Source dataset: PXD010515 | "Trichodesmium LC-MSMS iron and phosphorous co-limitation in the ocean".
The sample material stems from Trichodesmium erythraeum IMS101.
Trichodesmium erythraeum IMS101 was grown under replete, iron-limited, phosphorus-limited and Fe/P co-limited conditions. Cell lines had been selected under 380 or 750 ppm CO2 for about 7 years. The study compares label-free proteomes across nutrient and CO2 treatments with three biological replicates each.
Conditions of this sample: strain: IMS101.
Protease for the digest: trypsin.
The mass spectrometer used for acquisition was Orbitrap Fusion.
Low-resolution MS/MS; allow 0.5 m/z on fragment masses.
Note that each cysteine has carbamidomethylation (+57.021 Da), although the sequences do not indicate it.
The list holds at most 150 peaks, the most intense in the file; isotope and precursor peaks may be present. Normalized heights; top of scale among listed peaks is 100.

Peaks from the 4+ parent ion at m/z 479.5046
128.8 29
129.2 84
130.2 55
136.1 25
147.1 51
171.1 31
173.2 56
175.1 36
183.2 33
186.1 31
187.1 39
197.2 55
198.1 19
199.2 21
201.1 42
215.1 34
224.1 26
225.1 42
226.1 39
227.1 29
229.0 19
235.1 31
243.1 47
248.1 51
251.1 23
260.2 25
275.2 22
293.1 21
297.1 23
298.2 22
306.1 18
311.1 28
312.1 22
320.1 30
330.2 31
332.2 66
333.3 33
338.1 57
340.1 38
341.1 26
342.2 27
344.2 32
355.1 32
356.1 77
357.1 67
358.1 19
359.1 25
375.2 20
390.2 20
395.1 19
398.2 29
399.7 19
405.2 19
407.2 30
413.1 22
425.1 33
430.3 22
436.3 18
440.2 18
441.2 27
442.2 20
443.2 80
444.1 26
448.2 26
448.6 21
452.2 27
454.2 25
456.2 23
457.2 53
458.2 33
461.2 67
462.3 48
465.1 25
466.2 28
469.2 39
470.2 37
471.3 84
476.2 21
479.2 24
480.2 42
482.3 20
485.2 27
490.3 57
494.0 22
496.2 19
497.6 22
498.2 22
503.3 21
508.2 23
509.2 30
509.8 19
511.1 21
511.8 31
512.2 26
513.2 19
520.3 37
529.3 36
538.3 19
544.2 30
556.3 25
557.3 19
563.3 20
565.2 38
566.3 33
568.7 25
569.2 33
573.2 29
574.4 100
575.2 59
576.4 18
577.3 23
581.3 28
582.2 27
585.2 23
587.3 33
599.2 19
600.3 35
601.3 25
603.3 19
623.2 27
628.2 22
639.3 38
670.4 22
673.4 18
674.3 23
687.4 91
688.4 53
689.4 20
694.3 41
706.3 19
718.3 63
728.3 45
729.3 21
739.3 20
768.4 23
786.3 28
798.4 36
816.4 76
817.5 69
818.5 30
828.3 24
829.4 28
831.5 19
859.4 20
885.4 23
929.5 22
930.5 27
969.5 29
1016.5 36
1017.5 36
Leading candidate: MSHISTGGGASLELLEGKK (confidence 99%)
PTMs: none
Formula: C81H139N23O28S
Calculated monoisotopic mass: 1913.9881 Da
Bonds covered: 13 of 18
Source protein: Phosphoglycerate kinase (pgk, Q10Z46)
Position in protein: 370-388
Species: Trichodesmium erythraeum
Neutral mass: 1913.989 Da
Residues whose order the peaks leave open: M1-H3, T6-G9
Peak assignments: y1 at 147.1; b4 2+ at 235.1; y2 at 275.2; y3 at 332.2; b3 at 356.1; a4 or b10-H2O 2+ at 441.2; y4 at 461.2; b4 at 469.2; b5 at 556.3; y5 at 574.4; y6-NH3 at 670.4; y6 at 687.4; y6 13C at 688.4; b15 2+ at 728.3; y7 at 816.4; b9 at 828.3; y8 at 929.5; y9 at 1016.5